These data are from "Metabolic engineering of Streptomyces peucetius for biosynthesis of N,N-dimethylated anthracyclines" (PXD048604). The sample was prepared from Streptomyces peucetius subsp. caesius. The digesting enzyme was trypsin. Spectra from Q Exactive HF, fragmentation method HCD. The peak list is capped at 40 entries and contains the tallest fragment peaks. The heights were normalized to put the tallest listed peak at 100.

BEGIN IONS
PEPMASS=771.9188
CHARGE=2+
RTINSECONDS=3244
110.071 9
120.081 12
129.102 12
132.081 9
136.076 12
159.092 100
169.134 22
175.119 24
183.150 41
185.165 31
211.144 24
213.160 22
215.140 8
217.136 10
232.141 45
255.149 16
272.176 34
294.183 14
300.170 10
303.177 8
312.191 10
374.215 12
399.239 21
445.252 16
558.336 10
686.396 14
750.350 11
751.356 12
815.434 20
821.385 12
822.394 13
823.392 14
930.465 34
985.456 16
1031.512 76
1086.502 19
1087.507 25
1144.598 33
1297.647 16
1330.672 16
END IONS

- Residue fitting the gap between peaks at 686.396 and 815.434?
  The observed gap, 129.038, agrees with the residue mass of glutamate (E), 129.043.

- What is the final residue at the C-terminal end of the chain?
  Arginine (R)

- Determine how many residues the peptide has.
  14 residues in total.

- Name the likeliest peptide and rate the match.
  LVWLTDEQLAAAGR (secure)

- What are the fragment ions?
    175.12 y1
  232.14 y2
  303.18 y3
  374.22 y4
  445.25 y5
  558.34 y6
  686.40 y7
  815.43 y8
  930.47 y9
  1031.51 y10
  1144.60 y11
  1330.67 y12
  213.16 b2
  399.24 b3
  185.17 a2
  215.14 int. LT
  272.18 int. WL-CO
  300.17 int. WL
  159.09 imm(W)

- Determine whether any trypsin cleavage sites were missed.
  It has none.